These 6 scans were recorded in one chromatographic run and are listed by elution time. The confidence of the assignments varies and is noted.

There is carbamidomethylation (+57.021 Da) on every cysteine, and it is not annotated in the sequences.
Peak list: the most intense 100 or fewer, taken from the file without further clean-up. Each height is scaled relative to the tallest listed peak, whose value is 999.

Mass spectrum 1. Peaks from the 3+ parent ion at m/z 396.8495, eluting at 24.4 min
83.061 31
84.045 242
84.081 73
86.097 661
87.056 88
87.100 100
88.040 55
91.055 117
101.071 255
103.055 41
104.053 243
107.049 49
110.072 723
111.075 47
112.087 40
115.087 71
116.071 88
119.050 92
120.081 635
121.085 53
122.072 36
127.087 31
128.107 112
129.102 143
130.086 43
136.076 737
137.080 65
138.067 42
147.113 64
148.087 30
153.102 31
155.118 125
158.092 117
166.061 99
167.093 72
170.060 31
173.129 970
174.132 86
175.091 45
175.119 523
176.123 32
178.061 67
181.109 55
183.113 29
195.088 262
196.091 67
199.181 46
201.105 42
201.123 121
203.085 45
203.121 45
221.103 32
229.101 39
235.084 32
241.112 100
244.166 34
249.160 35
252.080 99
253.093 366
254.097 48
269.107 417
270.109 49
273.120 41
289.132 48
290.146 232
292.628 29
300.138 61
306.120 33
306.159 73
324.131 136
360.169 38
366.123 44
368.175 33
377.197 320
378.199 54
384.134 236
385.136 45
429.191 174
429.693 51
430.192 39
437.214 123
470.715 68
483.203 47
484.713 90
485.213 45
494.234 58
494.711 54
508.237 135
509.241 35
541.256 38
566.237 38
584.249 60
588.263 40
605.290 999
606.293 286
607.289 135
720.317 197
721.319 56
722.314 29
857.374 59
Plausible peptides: {"TVMHDPMAMR": 0.99}
Ions assigned:
m/z 175.119: y1 +R
m/z 306.159: y2 +M
m/z 377.197: y3 +A
m/z 508.237: y4 +M
m/z 605.290: y5 +P
m/z 720.317: y6 +D
m/z 857.374: y7 +H
m/z 429.191: y7++
m/z 494.711: y8++ +M
m/z 201.123: b2 +TV
m/z 584.249: b5 +MHD
m/z 292.628: b5++
m/z 158.092: y1-NH3
m/z 289.132: y2-NH3
m/z 360.169: y3-NH3
m/z 588.263: y5-NH3
m/z 183.113: b2-H2O
m/z 566.237: b5-H2O
m/z 173.129: a2
m/z 300.138: int(PMA)
m/z 368.175: int(VMH)
m/z 384.134: int(MHD)
m/z 483.203: int(VMHD)
m/z 88.040: immonium D
m/z 104.053: immonium M
m/z 110.072: immonium H
m/z 112.087: immonium R-NH3
m/z 111.075: immonium H iso1
m/z 174.132: a2 iso1
m/z 176.123: y1 iso1
m/z 378.199: y3 iso1
m/z 385.136: int(MHD) iso1
m/z 429.693: y7++ iso1
m/z 430.192: y7++ iso2
m/z 509.241: y4 iso1
m/z 606.293: y5 iso1
m/z 721.319: y6 iso1

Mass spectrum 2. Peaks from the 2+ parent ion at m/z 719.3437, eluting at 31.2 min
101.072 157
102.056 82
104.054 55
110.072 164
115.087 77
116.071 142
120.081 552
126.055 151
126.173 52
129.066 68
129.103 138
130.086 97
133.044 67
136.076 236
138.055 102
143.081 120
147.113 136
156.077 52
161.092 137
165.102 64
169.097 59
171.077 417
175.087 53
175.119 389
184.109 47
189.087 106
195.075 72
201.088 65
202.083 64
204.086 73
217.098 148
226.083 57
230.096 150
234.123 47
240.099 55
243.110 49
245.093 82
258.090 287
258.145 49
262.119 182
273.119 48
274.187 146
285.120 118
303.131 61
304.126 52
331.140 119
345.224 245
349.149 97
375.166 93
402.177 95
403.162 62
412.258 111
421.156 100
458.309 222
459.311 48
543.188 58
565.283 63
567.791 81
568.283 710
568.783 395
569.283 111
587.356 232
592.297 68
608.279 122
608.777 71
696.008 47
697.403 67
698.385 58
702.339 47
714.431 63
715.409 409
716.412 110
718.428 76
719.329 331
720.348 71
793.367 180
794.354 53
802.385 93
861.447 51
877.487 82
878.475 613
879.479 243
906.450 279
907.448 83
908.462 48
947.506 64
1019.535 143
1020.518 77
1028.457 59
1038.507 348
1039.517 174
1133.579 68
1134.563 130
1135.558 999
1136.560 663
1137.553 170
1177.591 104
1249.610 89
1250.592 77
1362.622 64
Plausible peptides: {"STNPCYQQ[+0.9840]LAVR": 0.98}
Ions assigned:
m/z 175.119: y1 +R
m/z 274.187: y2 +V
m/z 345.224: y3 +A
m/z 458.309: y4 +L
m/z 587.356: y5 +Q[+0.9840]
m/z 715.409: y6 +Q
m/z 878.475: y7 +Y
m/z 1038.507: y8 +C
m/z 1135.558: y9 +P
m/z 568.283: y9++
m/z 1249.610: y10 +N
m/z 189.087: b2 +ST
m/z 303.131: b3 +N
m/z 698.385: y6-NH3
m/z 861.447: y7-NH3
m/z 171.077: b2-H2O
m/z 285.120: b3-H2O
m/z 543.188: b5-NH3
m/z 161.092: a2
m/z 230.096: int(PC-CO)
m/z 258.090: int(PC)
m/z 421.156: int(PCY)
m/z 101.072: immonium Q
m/z 133.044: immonium C(cam)
m/z 136.076: immonium Y
m/z 459.311: y4 iso1
m/z 568.783: y9++ iso1
m/z 569.283: y9++ iso2
m/z 716.412: y6 iso1
m/z 879.479: y7 iso1
m/z 1039.517: y8 iso1
m/z 1136.560: y9 iso1

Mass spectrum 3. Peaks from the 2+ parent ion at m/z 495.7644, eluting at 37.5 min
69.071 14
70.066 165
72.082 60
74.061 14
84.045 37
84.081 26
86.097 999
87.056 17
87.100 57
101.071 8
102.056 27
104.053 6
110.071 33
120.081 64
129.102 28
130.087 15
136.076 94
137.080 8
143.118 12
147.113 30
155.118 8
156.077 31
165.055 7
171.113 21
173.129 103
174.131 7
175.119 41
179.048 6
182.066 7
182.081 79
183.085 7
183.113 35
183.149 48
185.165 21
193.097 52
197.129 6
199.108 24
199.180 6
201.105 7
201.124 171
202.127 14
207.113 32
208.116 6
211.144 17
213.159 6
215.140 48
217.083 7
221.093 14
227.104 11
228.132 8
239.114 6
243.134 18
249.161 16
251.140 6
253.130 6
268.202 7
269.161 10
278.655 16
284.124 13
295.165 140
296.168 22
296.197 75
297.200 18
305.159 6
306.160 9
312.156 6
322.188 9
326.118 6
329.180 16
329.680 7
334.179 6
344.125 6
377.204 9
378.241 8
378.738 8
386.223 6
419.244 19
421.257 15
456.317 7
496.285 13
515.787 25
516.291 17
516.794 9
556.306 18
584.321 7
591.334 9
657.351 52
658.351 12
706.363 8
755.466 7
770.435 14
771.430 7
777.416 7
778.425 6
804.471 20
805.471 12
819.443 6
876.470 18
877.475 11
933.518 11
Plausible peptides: {"GYITHLMR": 0.65, "anything else": 0.35}
Ions assigned:
m/z 175.119: y1 +R
m/z 306.160: y2 +M
m/z 419.244: y3 +L
m/z 556.306: y4 +H
m/z 278.655: y4++
m/z 657.351: y5 +T
m/z 329.180: y5++
m/z 770.435: y6 +I
m/z 221.093: b2 +GY
m/z 334.179: b3 +I
m/z 377.204: y6-NH3++
m/z 193.097: a2
m/z 197.129: int(IT-H2O)
m/z 215.140: int(IT)
m/z 239.114: int(TH)
m/z 74.061: immonium T
m/z 86.097: immonium L/I
m/z 104.053: immonium M
m/z 110.071: immonium H
m/z 136.076: immonium Y
m/z 87.100: immonium L/I iso1
m/z 137.080: immonium Y iso1
m/z 329.680: y5++ iso1
m/z 658.351: y5 iso1

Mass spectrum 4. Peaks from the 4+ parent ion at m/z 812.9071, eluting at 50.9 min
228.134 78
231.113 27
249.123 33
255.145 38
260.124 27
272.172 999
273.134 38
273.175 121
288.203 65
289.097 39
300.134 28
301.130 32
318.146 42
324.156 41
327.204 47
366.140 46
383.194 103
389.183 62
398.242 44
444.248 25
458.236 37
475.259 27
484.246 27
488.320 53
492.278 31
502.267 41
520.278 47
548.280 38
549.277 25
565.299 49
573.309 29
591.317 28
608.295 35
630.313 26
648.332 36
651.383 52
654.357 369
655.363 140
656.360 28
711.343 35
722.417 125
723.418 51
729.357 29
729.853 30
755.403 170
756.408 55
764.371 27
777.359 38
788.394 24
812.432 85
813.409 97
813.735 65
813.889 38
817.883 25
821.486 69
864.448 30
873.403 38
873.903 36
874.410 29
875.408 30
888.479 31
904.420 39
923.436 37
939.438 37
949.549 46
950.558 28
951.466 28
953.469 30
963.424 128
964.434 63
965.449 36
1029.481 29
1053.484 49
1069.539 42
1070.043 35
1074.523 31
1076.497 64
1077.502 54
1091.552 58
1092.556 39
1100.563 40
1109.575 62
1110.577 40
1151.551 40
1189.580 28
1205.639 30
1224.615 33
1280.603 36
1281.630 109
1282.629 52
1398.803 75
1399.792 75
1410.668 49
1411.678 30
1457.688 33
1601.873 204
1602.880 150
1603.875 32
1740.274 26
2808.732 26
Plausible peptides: {"FTSALAGPPELQEGQQAHLECQVTPVADPR as its M+2 isotope": 0.85, "anything else": 0.15}
Ions assigned:
m/z 272.172: y2 +PR
m/z 458.236: y4 +AD
m/z 654.357: y6 +PV
m/z 755.403: y7 +T
m/z 953.469: y17++
m/z 249.123: b2 +FT
m/z 520.278: b5 +SAL
m/z 591.317: b6 +A
m/z 648.332: b7 +G
m/z 255.145: y2-NH3
m/z 788.394: y14-NH3++
m/z 231.113: b2-H2O
m/z 318.146: b3-H2O
m/z 389.183: b4-H2O
m/z 502.267: b5-H2O
m/z 573.309: b6-H2O
m/z 630.313: b7-H2O
m/z 923.436: b18-NH3++
m/z 260.124: int(TSA)
m/z 324.156: int(PPE)
m/z 383.194: int(PVAD)
m/z 565.299: int(PPELQ)
m/z 273.175: y2 iso1
m/z 655.363: y6 iso1
m/z 656.360: y6 iso2
m/z 756.408: y7 iso1

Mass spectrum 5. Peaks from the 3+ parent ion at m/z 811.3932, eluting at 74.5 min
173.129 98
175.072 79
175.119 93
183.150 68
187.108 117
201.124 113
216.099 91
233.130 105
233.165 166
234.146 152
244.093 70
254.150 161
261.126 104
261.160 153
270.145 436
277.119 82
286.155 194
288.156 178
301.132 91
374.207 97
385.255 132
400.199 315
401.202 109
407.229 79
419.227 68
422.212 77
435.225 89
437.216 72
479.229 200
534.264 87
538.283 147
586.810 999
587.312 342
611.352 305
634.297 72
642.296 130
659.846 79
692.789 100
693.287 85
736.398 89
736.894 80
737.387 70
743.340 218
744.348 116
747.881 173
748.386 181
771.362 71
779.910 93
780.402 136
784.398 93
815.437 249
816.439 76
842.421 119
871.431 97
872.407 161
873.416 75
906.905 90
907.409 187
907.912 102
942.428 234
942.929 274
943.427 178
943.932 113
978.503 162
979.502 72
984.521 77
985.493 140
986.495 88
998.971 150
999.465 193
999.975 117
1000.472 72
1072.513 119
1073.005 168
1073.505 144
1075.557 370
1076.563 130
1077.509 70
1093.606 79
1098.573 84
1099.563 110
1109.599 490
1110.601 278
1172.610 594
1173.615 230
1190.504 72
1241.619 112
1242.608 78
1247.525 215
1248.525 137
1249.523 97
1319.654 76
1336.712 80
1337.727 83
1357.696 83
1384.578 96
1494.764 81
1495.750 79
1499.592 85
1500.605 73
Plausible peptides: {"SSLFLASLLDHGGCMVTYGGMSK as its M+1 isotope": 0.99}
Ions assigned:
m/z 234.146: y2 +SK
m/z 422.212: y4 +GM
m/z 479.229: y5 +G
m/z 642.296: y6 +Y
m/z 743.340: y7 +T
m/z 842.421: y8 +V
m/z 1190.504: y11 +GCM
m/z 1247.525: y12 +G
m/z 1384.578: y13 +H
m/z 692.789: y13++
m/z 1499.592: y14 +D
m/z 906.905: y17++ +SLL
m/z 942.428: y18++ +A
m/z 998.971: y19++ +L
m/z 1072.513: y20++ +F
m/z 175.072: b2 +SS
m/z 288.156: b3 +L
m/z 435.225: b4 +F
m/z 270.145: b3-H2O
m/z 407.229: a4
m/z 419.227: int(FLAS)
m/z 693.287: y13++ iso1
m/z 744.348: y7 iso1
m/z 907.409: y17++ iso1
m/z 907.912: y17++ iso2
m/z 942.929: y18++ iso1
m/z 943.427: y18++ iso2
m/z 943.932: y18++ iso3
m/z 999.465: y19++ iso1
m/z 999.975: y19++ iso2
m/z 1000.472: y19++ iso3
m/z 1248.525: y12 iso1
m/z 1249.523: y12 iso2
m/z 1500.605: y14 iso1

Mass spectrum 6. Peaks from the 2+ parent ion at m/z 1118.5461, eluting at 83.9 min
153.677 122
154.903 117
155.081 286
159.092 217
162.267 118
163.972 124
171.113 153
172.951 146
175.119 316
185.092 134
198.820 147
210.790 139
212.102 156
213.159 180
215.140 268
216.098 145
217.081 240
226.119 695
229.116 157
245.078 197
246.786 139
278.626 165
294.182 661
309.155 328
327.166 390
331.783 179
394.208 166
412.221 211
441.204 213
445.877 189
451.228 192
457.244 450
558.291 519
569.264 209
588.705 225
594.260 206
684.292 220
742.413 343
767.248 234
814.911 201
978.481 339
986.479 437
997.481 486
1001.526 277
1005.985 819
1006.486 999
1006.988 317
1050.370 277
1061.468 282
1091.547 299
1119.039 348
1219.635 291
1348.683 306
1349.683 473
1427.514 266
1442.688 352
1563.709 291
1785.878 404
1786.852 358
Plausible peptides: {"GPAPQTNQDDIIDEALTYFK": 0.90}
Ions assigned:
m/z 294.182: y2 +FK
m/z 457.244: y3 +Y
m/z 558.291: y4 +T
m/z 742.413: y6 +AL
m/z 986.479: y8 +DE
m/z 1442.688: y12
m/z 1005.985: y17++
m/z 155.081: b2 +GP
m/z 226.119: b3 +A
m/z 451.228: b5 +PQ
m/z 997.481: y17-NH3++
m/z 309.155: int(PQT-H2O)
m/z 327.166: int(PQT)
m/z 394.208: int(PAPQ)
m/z 569.264: int(PQTNQ)
m/z 684.292: int(PQTNQD)
m/z 1006.486: y17++ iso1
m/z 1006.988: y17++ iso2

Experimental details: Cleaved with trypsin. Fragmentation mode: HCD.